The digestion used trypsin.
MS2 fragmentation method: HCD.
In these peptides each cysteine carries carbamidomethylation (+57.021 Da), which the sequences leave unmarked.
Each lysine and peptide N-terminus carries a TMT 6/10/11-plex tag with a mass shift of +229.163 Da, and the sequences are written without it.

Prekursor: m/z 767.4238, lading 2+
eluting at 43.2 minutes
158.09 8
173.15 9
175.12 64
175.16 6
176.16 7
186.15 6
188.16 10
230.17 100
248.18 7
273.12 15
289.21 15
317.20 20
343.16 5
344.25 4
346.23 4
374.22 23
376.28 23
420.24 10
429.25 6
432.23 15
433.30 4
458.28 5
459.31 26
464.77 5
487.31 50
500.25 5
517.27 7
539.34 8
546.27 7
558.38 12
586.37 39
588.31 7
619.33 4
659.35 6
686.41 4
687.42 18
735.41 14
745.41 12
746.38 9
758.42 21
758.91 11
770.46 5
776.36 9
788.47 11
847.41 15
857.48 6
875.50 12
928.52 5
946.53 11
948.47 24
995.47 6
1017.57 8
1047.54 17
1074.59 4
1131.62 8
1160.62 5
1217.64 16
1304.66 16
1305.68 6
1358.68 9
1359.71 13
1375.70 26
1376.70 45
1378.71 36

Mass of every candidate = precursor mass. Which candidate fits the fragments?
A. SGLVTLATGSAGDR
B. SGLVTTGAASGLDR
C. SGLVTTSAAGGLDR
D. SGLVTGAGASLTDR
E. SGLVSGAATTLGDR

C.

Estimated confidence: 0.99
Annotation: {"whole tag": 230.17, "y1+": 175.12, "b3+": 487.31, "b4+": 586.37, "a3+": 459.31, "y10+": 948.47, "b2+": 374.22, "parent-H2O++": 758.42, "b1+": 317.20, "b5+": 687.42, "y11+": 1047.54, "y13+": 1217.64, "y2-NH3+": 273.12, "a1+": 289.21, "y9+": 847.41, "b13+": 1359.71, "b7+": 875.50, "a4+": 558.38, "b8+": 946.53, "b6+": 788.47, "parent-NH3++": 758.91, "y8+": 746.38, "y1-NH3+": 158.09, "b11+": 1131.62, "b9+": 1017.57, "y5+": 517.27, "y6+": 588.31, "b7-H2O+": 857.48, "y7+": 659.35, "b6-H2O+": 770.46, "int. GGLD": 343.16, "b8-H2O+": 928.52, "y5-NH3+": 500.25, "y12+": 1160.62, "a2+": 346.23, "b10+": 1074.59}